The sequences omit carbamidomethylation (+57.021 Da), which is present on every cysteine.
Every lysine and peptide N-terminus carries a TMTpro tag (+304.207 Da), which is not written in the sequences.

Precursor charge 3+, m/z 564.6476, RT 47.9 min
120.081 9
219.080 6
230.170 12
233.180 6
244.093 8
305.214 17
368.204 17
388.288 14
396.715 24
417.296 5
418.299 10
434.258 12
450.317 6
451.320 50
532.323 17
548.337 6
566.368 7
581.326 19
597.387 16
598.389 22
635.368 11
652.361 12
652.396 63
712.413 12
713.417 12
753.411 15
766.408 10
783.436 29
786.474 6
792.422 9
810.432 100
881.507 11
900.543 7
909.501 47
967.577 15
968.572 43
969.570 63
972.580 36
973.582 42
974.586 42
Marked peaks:
ion	m/z
y1 +K	451.320
y3 +SN	652.396
y4 +M	783.436
b1 +E	434.258
b2 +F	581.326
b3 +A	652.361
b4 +T	753.411
b5 +G	810.432
b6 +V	909.501
y2-NH3	548.337
y3-NH3	635.368
y4-NH3	766.408
b5-H2O	792.422
a6	881.507
int MS	219.080
imm(F)	120.081
cleaved tag	305.214
ID: EFATGVMSNK
How sure: confident
Molecular formula: C62[13C]14H124N14[15N]4O22S; Calculated mass: 1690.9209 Da; Error: +0.0 ppm; Intensity explained: 49%; Bond coverage: 8 of 9; Protein's organism: Mus musculus; Precursor neutral mass: 1690.921 Da; Order taken from the database: S8-N9

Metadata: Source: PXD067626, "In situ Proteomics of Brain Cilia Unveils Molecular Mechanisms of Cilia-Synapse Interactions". Biological source: Mus musculus. Sample conditions: extract: streptavidin-enriched biotinylated proteins; fraction: fraction 7. Digestion of the proteins employed trypsin. The peptide ions were fragmented by HCD.